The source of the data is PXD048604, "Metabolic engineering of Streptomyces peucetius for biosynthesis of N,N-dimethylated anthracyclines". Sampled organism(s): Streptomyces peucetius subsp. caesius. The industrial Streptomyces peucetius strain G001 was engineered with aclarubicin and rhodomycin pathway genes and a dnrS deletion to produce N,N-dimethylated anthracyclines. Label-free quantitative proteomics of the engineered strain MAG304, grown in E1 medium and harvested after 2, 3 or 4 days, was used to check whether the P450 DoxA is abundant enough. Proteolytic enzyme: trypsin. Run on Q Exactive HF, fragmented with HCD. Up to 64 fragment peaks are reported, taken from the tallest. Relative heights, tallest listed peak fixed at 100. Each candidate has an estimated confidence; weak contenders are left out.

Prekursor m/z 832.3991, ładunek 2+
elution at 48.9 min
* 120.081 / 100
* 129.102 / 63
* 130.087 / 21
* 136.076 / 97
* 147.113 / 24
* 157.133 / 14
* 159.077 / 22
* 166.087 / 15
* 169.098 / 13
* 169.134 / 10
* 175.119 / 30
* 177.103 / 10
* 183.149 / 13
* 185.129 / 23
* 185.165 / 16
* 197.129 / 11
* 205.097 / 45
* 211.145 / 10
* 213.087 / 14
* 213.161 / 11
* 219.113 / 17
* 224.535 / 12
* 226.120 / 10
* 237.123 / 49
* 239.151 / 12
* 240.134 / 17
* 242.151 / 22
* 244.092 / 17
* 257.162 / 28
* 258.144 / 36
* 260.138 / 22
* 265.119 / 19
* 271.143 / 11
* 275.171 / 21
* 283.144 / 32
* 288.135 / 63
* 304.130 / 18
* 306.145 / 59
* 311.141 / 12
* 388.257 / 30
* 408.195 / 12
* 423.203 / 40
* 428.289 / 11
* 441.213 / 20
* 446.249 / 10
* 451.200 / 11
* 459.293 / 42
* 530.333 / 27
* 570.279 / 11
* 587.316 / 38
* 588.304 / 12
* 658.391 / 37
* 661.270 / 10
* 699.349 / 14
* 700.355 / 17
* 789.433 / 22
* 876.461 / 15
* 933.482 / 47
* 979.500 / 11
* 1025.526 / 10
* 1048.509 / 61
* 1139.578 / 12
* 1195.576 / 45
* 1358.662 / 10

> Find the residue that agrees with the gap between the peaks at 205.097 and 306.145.
The residue mass of threonine (T) is 101.048, which matches the gap of 101.048.

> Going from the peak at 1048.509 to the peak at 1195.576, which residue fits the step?
Gap 147.067: phenylalanine (F), residue mass 147.068.

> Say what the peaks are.
120.081 immonium F; 129.102 y1-H2O+; 130.087 y1-NH3+; 136.076 immonium Y; 147.113 y1+; 157.133 internal AL-CO; 159.077 internal GT; 177.103 a2+; 185.129 internal AL; 205.097 b2+; 237.123 internal TY-CO; 242.151 internal LQ; 257.162 y2-H2O+; 258.144 y2-NH3+; 265.119 internal TY; 271.143 internal GAAA; 275.171 y2+; 283.144 internal YF-CO; 288.135 b3-H2O+; 306.145 b3+; 311.141 internal YF; 388.257 y3+; 451.200 b4-H2O+; 459.293 y4+; 530.333 y5+; 658.391 y7+; 789.433 y8+; 876.461 y9+; 933.482 y10+; 1048.509 y11+; 1195.576 y12+

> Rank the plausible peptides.
FGTYFDGSMGAAALQK (99%)

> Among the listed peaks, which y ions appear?
y1, y2, y3, y4, y5, y7, y8, y9, y10, y11 and y12.

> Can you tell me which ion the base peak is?
m/z 120.081 is immonium F: the immonium ion of phenylalanine.

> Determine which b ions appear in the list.
b2 and b3.

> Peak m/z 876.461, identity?
m/z 876.461 is identified as y9+, representing the last 9 residues (SMGAAALQK), charge 1+.